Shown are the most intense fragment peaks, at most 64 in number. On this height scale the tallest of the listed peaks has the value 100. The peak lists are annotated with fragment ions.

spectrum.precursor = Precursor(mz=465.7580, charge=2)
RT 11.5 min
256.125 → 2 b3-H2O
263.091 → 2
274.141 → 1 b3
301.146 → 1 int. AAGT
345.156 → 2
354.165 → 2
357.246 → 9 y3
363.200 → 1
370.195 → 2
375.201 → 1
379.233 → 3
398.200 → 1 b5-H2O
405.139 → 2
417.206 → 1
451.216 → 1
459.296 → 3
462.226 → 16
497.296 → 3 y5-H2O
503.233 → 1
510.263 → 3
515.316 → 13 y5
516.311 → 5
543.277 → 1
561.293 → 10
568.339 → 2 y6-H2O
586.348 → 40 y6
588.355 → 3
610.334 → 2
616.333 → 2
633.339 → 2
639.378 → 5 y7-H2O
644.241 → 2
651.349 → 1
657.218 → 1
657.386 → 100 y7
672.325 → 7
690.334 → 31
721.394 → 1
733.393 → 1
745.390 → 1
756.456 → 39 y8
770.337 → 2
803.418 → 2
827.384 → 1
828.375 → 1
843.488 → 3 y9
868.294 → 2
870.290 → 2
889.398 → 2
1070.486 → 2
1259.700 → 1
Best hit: SSVAAGTPLK
Match probability: 99%
Formula: C40H71N11O14
Calculated monoisotopic mass: 929.5182 Da
Share of listed intensity explained: 64%
Bond coverage: 6 of 9
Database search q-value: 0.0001
Protein: Large ribosomal subunit protein mL54 (PDIGIT_LOCUS1788, A0A9W4U5J2)
Neutral mass: 929.501 Da

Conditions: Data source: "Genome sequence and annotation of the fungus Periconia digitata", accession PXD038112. This sample is of Periconia digitata origin. Sample details: strain: Y3 (CNCM I-4278); material: mycelium. Protease used: trypsin. Instrument | timsTOF Pro.